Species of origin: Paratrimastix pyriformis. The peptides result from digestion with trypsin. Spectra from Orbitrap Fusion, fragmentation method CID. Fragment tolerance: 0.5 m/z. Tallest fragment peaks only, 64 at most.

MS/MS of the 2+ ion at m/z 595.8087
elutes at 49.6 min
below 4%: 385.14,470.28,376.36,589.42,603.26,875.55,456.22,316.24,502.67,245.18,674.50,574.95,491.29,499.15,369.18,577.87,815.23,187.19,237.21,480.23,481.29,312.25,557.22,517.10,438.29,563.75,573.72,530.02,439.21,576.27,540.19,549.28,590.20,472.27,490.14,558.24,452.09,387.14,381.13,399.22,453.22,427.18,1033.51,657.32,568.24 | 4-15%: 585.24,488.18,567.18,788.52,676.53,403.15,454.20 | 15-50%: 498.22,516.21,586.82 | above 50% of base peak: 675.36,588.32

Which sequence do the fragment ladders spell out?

Precursor neutral mass is 1189.603 Da (m/z 595.8087, charge state 2+).

Start at 19.018 (water plus a proton) and follow the y series from the C-terminus:
y1 376.36: +357.34 = K(+229.16)
y2 491.29: +114.93 = D
y3 588.32: +97.03 = P
y4 675.36: +87.04 = S
y5 788.52: +113.16 = L/I
y6 875.55: +87.03 = S
End of the y ladder to MH+: 315.06 = a gap (could be E + W, in either order)

b ladder, read from the N-terminal end, beginning with a proton (1.007):
b(n) 316.24: +315.23 = a gap (could be E + W, in either order)
b(n) 403.15: +86.91 = S
b(n) 516.21: +113.06 = L/I
b(n) 603.26: +87.05 = S
The gap from the last b ion to the whole peptide (MH+, less water) is 569.34, which corresponds to a stretch that the mass alone does not identify

What the steps support is (315.23 Da)SLSPDK(+229.16); they leave the rest open. Mass does not tell L from I, so L stands for either.

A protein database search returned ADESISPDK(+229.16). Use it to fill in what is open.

ADE accounts for the 315.23 gap (calc. 315.107).
Its calculated mass is 1189.603 Da, and the precursor gives 1189.603.

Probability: 99%
Peaks accounted for: 316.24: b3, 376.36: y1, 385.14: b4-H2O, 403.15: b4, 488.18: a5, 491.29: y2, 498.22: b5-H2O, 499.15: b5-H2O M+1, 516.21: b5, 517.10: b5 M+1, 585.24: b6-H2O, 586.82: precursor-H2O++, 588.32: y3, 589.42: y3 M+1, 603.26: b6, 675.36: y4, 676.53: y4 M+1, 788.52: y5, 875.55: y6